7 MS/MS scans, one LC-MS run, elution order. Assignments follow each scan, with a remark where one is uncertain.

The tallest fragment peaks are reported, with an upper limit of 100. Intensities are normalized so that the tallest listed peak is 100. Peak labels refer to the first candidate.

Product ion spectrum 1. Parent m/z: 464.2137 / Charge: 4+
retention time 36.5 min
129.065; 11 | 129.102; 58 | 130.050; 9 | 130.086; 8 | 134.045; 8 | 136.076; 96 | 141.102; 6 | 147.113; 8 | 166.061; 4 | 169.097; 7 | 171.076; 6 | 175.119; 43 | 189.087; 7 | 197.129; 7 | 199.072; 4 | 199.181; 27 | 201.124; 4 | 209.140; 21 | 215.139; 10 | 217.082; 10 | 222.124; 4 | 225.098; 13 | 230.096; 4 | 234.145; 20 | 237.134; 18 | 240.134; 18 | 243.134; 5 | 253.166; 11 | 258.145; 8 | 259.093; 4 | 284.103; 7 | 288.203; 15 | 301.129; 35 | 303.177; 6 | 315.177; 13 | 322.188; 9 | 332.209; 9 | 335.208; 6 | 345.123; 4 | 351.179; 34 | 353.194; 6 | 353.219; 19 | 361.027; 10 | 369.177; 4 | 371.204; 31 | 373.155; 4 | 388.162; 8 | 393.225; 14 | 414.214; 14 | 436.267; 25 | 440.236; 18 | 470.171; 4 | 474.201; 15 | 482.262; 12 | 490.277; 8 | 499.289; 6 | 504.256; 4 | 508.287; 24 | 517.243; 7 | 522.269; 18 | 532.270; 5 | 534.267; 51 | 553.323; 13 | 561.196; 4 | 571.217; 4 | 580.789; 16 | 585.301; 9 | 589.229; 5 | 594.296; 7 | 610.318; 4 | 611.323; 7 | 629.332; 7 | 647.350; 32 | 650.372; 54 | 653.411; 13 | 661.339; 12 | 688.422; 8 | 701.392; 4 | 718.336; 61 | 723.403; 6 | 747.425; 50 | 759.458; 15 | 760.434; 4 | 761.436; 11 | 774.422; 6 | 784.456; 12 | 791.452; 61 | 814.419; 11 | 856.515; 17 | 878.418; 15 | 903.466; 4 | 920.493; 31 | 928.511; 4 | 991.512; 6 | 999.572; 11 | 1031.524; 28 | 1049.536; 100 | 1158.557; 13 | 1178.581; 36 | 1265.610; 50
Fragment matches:
  1049.536 y8+
  791.452 y6+
  1265.610 y10+
  175.119 y1+
  1178.581 y9+
  920.493 y7+
  1031.524 y8-H2O+
  522.269 y4+
  580.789 y9-H2O++
  474.201 b4+
  393.225 y3+
  661.339 y5-NH3+
  322.188 y2+
  774.422 y6-NH3+
  589.229 b5+
  903.466 y7-NH3+
  373.155 b3+
  571.217 b5-H2O+
  504.256 y4-H2O+
Match: M[+15.9949]KD[-18.0106]TDSEEEIREAFR (prob. 35%) / M[+15.9949]KDT[-18.0106]DSEEEIREAFR (prob. 20%) / M[+15.9949]KDTD[-18.0106]SEEEIREAFR (prob. 20%) / M[+15.9949]KDTDSE[-18.0106]EEIREAFR (prob. 10%)
The peaks do not settle the modification site.

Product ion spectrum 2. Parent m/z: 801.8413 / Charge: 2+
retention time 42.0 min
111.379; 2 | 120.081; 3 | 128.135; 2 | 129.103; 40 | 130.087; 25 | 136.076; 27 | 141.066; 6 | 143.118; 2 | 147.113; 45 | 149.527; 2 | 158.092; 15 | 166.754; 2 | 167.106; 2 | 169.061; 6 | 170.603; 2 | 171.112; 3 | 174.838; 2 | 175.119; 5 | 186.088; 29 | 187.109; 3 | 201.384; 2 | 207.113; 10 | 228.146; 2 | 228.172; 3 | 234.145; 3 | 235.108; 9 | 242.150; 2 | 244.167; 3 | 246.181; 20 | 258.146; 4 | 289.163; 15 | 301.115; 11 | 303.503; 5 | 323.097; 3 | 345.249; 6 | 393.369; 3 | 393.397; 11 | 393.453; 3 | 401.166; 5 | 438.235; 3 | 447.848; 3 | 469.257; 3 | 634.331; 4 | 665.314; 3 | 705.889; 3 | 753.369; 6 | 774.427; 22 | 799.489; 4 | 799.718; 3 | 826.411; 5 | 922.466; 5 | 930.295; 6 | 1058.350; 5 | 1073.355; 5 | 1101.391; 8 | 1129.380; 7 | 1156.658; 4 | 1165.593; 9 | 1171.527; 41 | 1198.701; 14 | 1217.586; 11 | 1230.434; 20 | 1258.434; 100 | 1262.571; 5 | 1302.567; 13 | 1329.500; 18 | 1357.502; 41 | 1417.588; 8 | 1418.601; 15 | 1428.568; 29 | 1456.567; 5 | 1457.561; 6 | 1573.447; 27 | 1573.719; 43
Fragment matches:
  1258.434 b11+
  147.113 y1+
  1171.527 y10+
  1357.502 b12+
  129.103 y1-H2O+
  186.088 b2+
  1428.568 a13+
  130.087 y1-NH3+
  246.181 y2+
  1230.434 a11+
  1329.500 a12+
  158.092 a2+
  1302.567 y11+
  301.115 b3+
  1417.588 y12+
  1101.391 a10+
  1129.380 b10+
  169.061 b2-NH3+
  1457.561 b13+ isotope
  930.295 b8+
  345.249 y3+
  1058.350 b9+
  1456.567 b13+
  228.172 y2-H2O+
Match: NADMSEEMQAEVVK plus a sodium ion in place of a proton (+21.982 Da), site not determined (prob. 90%)

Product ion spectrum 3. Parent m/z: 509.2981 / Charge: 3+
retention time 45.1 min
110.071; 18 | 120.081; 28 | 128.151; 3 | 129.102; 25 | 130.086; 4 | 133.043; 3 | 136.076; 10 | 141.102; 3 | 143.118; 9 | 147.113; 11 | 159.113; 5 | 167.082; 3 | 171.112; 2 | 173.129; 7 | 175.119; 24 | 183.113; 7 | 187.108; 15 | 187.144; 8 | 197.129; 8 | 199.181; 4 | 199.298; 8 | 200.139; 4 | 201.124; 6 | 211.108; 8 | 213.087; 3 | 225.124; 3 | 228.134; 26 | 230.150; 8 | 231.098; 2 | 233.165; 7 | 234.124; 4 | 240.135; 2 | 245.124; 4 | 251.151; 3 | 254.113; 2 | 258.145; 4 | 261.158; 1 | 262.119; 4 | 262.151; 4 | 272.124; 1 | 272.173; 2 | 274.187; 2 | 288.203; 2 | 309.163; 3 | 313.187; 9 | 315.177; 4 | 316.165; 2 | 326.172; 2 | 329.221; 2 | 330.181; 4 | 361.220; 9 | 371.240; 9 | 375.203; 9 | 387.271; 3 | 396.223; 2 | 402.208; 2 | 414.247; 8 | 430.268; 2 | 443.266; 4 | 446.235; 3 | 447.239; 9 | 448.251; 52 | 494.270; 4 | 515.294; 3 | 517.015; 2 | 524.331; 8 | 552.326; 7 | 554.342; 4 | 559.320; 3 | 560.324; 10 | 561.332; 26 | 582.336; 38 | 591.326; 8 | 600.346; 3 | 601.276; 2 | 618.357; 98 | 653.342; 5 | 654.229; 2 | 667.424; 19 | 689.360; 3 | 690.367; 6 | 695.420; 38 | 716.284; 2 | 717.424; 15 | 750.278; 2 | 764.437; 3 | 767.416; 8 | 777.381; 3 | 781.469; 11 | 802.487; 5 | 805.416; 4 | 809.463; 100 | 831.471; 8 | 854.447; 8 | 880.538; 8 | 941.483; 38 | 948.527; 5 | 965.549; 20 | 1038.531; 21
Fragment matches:
  809.463 b7+
  618.357 y6+
  448.251 y4+
  695.420 b6+
  582.336 b5+
  561.332 y5+
  228.134 internal IN
  175.119 y1+
  965.549 b9+
  667.424 a6+
  717.424 y7+
  187.108 internal SV
  781.469 a7+
  361.220 y3+
  143.118 internal GL-CO
  230.150 a2+
  831.471 y8+
  414.247 b3+
  183.113 internal LS-H2O
  173.129 internal LS-CO
  201.124 internal LS
  159.113 internal SV-CO
  948.527 b9-NH3+
  554.342 a5+
  494.270 b4-NH3+
  200.139 internal IN-CO
  245.124 y2-NH3+
  262.151 y2+
  258.145 b2+
  600.346 y6-H2O+
  240.135 b2-H2O+
  396.223 internal PAIN
  171.112 internal GL
Match: [+57.0215]-SIRPAINVGLSVSR (prob. 75%)

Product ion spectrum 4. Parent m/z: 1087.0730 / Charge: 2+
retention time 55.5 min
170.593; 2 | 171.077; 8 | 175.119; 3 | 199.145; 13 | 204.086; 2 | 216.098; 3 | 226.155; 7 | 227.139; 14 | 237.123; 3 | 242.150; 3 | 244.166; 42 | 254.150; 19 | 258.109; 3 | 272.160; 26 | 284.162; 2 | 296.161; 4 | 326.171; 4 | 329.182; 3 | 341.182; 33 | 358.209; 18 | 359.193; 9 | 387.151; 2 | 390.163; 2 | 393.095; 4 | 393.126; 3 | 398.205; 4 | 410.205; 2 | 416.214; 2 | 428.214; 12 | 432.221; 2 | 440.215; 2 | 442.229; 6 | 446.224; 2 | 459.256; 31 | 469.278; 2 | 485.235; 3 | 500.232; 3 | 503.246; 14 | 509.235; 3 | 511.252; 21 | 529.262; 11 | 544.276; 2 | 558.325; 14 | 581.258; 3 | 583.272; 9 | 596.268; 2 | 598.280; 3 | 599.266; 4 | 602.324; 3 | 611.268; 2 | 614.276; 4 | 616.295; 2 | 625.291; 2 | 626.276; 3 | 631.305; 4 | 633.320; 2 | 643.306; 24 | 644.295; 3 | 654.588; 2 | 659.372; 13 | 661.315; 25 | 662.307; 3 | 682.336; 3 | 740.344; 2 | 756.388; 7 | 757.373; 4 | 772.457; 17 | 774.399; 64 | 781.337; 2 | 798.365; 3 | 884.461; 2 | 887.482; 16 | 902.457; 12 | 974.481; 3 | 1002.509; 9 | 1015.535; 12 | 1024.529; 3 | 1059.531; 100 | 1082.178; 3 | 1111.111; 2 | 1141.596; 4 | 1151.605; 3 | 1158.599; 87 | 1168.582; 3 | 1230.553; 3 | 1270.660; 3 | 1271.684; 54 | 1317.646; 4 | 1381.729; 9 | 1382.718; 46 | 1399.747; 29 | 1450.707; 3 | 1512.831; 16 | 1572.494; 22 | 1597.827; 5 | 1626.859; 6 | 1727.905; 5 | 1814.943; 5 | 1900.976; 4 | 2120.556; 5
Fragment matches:
  1059.531 y10+
  1158.599 y11+
  774.399 b7+
  1271.684 y12+
  1382.718 y13-NH3+
  244.166 y2+
  341.182 b3-H2O+
  459.256 y4+
  1399.747 y13+
  272.160 b2+
  661.315 b6+
  643.306 b6-H2O+
  254.150 b2-H2O+
  358.209 y3+
  772.457 y7+
  1512.831 y14+
  887.482 y8+
  227.139 y2-NH3+
  558.325 y5+
  659.372 y6+
  428.214 b4-H2O+
  1015.535 b9+
  902.457 b8+
  529.262 b5-H2O+
  1381.729 y13-H2O+
  359.193 b3+
  1002.509 y9+
  756.388 b7-H2O+
  226.155 y2-H2O+
  442.229 y4-NH3+
  1626.859 y15+
  1814.943 y17+
  1727.905 y16+
  757.373 b7-NH3+
  216.098 internal TN
  242.150 internal IQ
  329.182 internal TNI
  387.151 internal VGDD
  390.163 internal SSTN
  416.214 internal STNI
  446.224 b4+
  633.320 a6+
  469.278 internal NIQI
Match: [+57.0215]-LTSSTNIQIVGDDLTVTNPK (prob. 70%)

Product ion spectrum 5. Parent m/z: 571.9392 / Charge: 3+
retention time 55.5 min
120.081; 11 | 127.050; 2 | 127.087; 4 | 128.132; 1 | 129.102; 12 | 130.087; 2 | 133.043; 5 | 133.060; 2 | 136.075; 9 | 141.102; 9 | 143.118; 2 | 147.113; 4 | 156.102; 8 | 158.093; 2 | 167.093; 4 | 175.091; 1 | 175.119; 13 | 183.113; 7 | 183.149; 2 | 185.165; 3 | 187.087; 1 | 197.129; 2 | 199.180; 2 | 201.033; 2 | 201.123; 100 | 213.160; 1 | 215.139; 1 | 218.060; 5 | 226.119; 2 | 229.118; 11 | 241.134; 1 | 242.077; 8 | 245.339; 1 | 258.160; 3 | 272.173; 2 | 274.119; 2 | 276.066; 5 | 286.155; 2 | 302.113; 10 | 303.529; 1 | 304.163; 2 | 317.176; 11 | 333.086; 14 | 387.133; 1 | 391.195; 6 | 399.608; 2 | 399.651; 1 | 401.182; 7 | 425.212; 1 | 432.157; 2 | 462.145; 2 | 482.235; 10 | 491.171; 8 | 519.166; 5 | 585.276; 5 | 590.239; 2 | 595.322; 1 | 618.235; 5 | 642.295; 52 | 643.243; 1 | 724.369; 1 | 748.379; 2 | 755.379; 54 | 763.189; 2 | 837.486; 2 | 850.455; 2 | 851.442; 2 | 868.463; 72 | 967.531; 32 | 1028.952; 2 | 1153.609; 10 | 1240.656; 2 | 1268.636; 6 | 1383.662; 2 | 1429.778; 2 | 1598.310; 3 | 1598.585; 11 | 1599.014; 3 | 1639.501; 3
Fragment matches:
  201.123 a2+
  868.463 y7+
  755.379 y6+
  642.295 y5+
  967.531 y8+
  333.086 internal GC[+57.0215]D
  175.119 y1+
  229.118 b2+
  1153.609 y9+
  302.113 internal DW
  401.182 internal DWV
  391.195 y3+
  1268.636 y10+
  276.066 internal C[+57.0215]D
  585.276 y4+
  218.060 internal GC[+57.0215]
  133.043 immonium C(cam)
  519.166 internal GC[+57.0215]DW
  258.160 internal WV-CO
  185.165 internal VI-CO
  274.119 internal DW-CO
  286.155 internal WV
  850.455 y7-H2O+
  462.145 internal C[+57.0215]DW
  304.163 y2+
  158.093 y1-NH3+
  851.442 y7-NH3+
  213.160 internal VI
Match: DIGC[+57.0215]DWVILGH[+57.0215]SER (prob. 75%)

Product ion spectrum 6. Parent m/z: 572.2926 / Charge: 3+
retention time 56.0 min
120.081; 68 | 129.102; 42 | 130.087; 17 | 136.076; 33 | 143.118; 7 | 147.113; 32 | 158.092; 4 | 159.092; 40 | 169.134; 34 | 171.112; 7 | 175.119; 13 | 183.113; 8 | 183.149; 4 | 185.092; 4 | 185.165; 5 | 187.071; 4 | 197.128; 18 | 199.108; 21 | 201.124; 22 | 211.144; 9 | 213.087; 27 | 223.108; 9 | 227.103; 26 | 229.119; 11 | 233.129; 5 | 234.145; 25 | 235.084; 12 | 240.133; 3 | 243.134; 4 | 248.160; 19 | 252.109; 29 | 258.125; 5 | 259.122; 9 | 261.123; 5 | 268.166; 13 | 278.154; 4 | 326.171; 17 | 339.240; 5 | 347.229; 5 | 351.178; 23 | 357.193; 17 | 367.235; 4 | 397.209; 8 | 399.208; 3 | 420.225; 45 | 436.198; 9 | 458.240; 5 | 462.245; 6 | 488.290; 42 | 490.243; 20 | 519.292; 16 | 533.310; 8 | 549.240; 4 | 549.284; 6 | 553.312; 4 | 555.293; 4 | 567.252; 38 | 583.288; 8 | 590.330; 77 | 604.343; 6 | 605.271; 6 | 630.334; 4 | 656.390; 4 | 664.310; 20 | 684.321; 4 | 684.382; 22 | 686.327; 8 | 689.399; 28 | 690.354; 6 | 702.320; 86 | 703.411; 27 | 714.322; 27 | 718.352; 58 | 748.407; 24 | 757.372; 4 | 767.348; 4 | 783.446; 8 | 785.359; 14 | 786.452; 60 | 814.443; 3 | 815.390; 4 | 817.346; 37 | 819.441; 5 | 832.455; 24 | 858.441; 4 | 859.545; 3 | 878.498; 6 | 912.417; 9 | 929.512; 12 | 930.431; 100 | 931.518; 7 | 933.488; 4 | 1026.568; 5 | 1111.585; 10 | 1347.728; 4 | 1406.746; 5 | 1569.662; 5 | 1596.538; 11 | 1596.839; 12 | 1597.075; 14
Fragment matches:
  120.081 immonium F
  129.102 y1-H2O+
  159.092 immonium W
  567.252 b5+
  147.113 y1+
  252.109 b2+
  703.411 y6+
  714.322 b6+
  832.455 y7+
  351.178 b3+
  248.160 y2+
  130.087 y1-NH3+
  326.171 internal PEV
  357.193 internal VAW
  785.359 b7+
  929.512 y8+
  235.084 b2-NH3+
  686.327 a6+
  583.288 internal PEVAW
  533.310 y4+
  397.209 internal APEV
  604.343 y5+
  458.240 internal AWVT
  347.229 y3+
  767.348 b7-H2O+
  684.321 b12++
  549.240 b5-H2O+
  814.443 y7-H2O+
Match: NHVTDFAPEVAWVTK at M+1 (prob. 99%)

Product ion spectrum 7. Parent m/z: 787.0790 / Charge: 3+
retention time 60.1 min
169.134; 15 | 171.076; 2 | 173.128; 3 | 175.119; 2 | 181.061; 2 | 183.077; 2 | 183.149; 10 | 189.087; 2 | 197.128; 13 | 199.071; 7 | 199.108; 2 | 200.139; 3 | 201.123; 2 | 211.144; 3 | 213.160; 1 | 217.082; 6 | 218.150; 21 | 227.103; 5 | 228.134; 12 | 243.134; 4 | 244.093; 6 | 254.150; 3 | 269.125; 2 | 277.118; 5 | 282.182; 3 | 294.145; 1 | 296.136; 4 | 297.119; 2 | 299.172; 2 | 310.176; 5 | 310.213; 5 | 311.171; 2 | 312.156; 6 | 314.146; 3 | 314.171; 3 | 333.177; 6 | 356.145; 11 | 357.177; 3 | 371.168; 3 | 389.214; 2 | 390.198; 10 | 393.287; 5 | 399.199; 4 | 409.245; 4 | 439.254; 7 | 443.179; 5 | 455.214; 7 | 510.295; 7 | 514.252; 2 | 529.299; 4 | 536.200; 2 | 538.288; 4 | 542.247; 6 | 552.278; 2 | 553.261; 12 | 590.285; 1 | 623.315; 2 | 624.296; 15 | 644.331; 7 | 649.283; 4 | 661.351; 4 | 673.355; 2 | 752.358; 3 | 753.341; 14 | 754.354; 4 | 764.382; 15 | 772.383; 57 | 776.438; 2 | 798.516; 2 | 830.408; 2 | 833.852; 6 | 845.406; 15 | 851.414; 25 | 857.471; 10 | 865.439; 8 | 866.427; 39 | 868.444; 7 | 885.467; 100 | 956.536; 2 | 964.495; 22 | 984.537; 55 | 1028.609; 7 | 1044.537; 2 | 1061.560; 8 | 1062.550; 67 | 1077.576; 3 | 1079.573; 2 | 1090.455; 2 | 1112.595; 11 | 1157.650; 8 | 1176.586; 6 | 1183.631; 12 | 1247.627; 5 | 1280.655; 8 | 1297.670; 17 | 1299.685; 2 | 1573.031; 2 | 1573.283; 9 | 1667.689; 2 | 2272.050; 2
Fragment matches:
  885.467 b8+
  1062.550 y10+
  772.383 b7+
  984.537 b9+
  866.427 y8+
  218.150 y2+
  1297.670 b12+
  624.296 y6+
  169.134 internal PV-CO
  753.341 y7+
  197.128 internal PV
  1183.631 b11+
  553.261 y5+
  228.134 internal VQ
  1112.595 b10+
  857.471 a8+
  390.198 y4+
  1280.655 b12-NH3+
  868.444 b8-NH3+
  439.254 internal PVLE
  510.295 internal PVLEA
  644.331 b6+
  333.177 y3+
  1176.586 y11+
  244.093 internal DQ
  1247.627 y12+
  310.213 internal PVL
  243.134 internal LE
  529.299 b5+
  314.146 internal QAN
  200.139 y2-H2O+
  314.171 internal LEA
  357.177 internal DQI
  673.355 internal PVLEAY
  299.172 internal VQA
  1044.537 y10-H2O+
  201.123 y2-NH3+
  311.171 internal NPV
  956.536 a9+
  213.160 internal IV
Match: KGTLEDQIVQANPVLEAYGN[+0.9840]AK (prob. 99%)

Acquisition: Species sampled: Schistosoma mansoni. Experimental condition: material: esophageal fragment; time: adult, 45 days after mouse infection. Protein digestion was performed with trypsin.